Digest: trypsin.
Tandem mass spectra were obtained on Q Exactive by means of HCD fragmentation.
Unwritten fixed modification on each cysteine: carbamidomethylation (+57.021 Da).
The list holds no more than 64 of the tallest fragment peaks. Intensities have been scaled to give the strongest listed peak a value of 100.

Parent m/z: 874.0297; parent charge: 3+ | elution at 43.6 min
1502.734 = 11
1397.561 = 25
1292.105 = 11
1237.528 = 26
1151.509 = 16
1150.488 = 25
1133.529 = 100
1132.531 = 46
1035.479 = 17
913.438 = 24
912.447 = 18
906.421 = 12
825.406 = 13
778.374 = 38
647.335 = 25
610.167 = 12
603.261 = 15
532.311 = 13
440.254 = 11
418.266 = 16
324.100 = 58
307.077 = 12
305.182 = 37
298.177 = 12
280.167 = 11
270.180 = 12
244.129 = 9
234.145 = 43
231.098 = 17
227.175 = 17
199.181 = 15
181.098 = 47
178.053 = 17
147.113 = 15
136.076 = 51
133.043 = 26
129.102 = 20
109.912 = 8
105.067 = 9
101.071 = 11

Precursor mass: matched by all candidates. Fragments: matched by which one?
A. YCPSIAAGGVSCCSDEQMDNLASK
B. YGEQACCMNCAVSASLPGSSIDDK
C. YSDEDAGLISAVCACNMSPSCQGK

YCPSIAAGGVSCCSDEQMDNLASK, candidate A.

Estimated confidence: 99%
Ion assignments: immonium Q (101.07), y1-H2O+ (129.10), immonium C(cam) (133.04), immonium Y (136.08), y1+ (147.11), y2+ (234.15), int. GVS (244.13), int. PSI-H2O (280.17), int. PSI (298.18), y3+ (305.18), b2+ (324.10), y4+ (418.27), y5+ (532.31), b5-H2O+ (603.26), y6+ (647.34), y7+ (778.37), y8+ (906.42), y9+ (1035.48), y10+ (1150.49), y11+ (1237.53), y12+ (1397.56)